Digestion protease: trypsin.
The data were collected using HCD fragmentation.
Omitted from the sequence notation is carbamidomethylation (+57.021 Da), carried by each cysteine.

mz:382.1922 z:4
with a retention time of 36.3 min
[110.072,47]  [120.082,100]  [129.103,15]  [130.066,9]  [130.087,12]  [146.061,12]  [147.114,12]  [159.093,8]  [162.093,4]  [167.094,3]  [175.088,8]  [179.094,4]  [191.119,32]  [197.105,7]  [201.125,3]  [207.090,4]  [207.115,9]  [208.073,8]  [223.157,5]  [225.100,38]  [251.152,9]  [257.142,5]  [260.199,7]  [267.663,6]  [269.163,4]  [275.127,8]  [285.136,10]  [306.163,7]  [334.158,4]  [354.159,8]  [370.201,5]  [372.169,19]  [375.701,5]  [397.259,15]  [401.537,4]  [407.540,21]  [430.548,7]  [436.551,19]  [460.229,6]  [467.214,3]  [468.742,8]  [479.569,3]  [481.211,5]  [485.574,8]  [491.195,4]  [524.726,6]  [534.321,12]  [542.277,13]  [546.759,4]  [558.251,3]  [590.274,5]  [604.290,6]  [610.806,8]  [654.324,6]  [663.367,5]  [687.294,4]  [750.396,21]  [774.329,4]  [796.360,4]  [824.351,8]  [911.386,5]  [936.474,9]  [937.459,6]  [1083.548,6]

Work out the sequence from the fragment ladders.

A neutral mass of 1524.740 Da follows from the precursor at m/z 382.1922 with charge 4+.

From the C-terminus, the y series, with water plus one proton (19.018) as its origin:
y1 147.114: +128.096 = K
y2 260.199: +113.085 = L/I
y3 397.259: +137.060 = H
y4 534.321: +137.062 = H
y5 663.367: +129.046 = E
y6 750.396: +87.029 = S
y7 936.474: +186.078 = W
y8 1083.548: +147.074 = F
Gap from the last y ion to MH+: 442.20 = an open gap

The steps fix [442.20 Da]FWSEHHLK, where a mass stands for residues that they leave open. L stands for leucine or isoleucine, which have the same mass.

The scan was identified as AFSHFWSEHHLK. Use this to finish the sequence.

Gap 442.20 -> AFSH (442.196)
Peptide mass: 1524.726 Da (calculated).

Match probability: 99%
Ions assigned:
120.08 → imm. F
110.07 → imm. H
225.10 → int. SH
191.12 → a_2
407.54 → y_9^3+
750.40 → y_6
436.55 → y_10^3+
372.17 → int. FSH
129.10 → y_1-18
397.26 → y_3
542.28 → y_8^2+
147.11 → y_1
130.09 → y_1-17
534.32 → y_4
285.14 → int. HF
251.15 → int. HL
936.47 → y_7
275.13 → int. HH
610.81 → y_9^2+
159.09 → imm. W
485.57 → y_11^3+
354.16 → int. FSH-18
468.74 → y_7^2+
260.20 → y_2
306.16 → int. FW-28
197.11 → int. SH-28
267.66 → y_4^2+
1083.55 → y_8
654.32 → y_10^2+
460.23 → y_7-17^2+
663.37 → y_5
590.27 → b_5
257.14 → int. HF-28
223.16 → int. HL-28
375.70 → y_6^2+
334.16 → int. FW
207.09 → int. SH-18
558.25 → int. SHFW